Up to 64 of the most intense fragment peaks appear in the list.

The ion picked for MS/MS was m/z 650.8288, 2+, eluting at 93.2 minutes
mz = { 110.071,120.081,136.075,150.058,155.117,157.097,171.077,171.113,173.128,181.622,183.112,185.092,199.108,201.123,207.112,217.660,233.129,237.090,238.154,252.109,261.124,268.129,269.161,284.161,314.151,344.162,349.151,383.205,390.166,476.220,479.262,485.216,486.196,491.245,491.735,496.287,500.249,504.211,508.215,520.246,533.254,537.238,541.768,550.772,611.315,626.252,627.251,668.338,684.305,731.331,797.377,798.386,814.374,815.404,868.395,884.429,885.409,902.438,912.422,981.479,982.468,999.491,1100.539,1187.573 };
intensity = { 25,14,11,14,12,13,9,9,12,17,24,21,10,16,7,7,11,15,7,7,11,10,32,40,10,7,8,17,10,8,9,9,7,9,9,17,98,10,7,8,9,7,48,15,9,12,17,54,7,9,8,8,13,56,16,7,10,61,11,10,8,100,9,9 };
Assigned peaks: [(110.071, "Imm-H"), (120.081, "Imm-F"), (157.097, "int(PS-CO)"), (171.113, "int(TP-CO)"), (173.128, "a2"), (183.112, "b2-H2O"), (185.092, "int(PS)"), (199.108, "int(TP)"), (201.123, "b2"), (252.109, "int(NH)"), (269.161, "y2"), (284.161, "b3-H2O"), (383.205, "y3"), (479.262, "y4-NH3"), (491.245, "y9-H2O²⁺"), (491.735, "y9-NH3²⁺"), (496.287, "y4"), (500.249, "y9²⁺"), (504.211, "int(PSFGD)"), (541.768, "y10-H2O²⁺"), (550.772, "y10²⁺"), (611.315, "y5"), (668.338, "y6"), (798.386, "y7-NH3"), (815.404, "y7"), (884.429, "y8-H2O"), (885.409, "y8-NH3"), (902.438, "y8"), (981.479, "y9-H2O"), (982.468, "y9-NH3"), (999.491, "y9"), (1100.539, "y10"), (1187.573, "y11")]
Sequence: LSTPSFGDLNHL - high
Modified residues: none
Calculated mass: 1299.6459 Da
Mass error: -2.2 ppm
Bonds covered: 10 of 11
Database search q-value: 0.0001
Observed mass: 1299.643 Da
Termini: one end was not made by the enzyme

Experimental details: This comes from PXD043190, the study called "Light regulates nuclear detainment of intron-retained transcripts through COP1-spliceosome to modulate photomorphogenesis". The biological source of the sample is Arabidopsis thaliana. Sample details: genotype: DCS1 overexpression (YFP tag); treatment: immunoprecipitation bait DCS1 (YFP tag). Enzyme used for proteolysis: trypsin. The fragmentation method was HCD, and the measurements were made on Orbitrap Fusion.